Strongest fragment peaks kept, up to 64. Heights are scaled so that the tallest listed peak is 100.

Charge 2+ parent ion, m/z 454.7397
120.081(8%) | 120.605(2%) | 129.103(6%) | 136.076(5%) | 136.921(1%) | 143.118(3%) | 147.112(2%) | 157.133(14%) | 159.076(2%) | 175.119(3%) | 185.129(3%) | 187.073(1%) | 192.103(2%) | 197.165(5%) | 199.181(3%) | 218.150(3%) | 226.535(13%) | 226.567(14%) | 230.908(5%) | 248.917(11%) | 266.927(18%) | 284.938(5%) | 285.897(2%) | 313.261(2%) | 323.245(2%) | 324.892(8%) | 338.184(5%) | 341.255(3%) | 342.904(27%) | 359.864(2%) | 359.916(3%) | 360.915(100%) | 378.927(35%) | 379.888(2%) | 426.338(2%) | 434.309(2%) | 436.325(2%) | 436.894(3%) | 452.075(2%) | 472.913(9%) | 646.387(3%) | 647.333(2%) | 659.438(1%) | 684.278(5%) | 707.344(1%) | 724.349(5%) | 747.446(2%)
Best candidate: AIETFEAK (prob. 0.85)
Mods: none | Elemental formula: C41H65N9O14 | Source protein: ATP synthase subunit d, mitochondrial (FOMPIDRAFT_1022482, S8EIG5) | Order not shown by the fragments: A1-I2, E3-E6
Annotation:
120.081 → imm F
129.103 → y1-H2O
147.112 → y1
157.133 → a2
185.129 → b2
218.150 → y2
724.349 → y6

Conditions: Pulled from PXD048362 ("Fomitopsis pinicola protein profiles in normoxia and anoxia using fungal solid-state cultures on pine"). The sample originates from Fomitopsis pinicola. Digestion was done with trypsin. MS used: Orbitrap Exploris 480.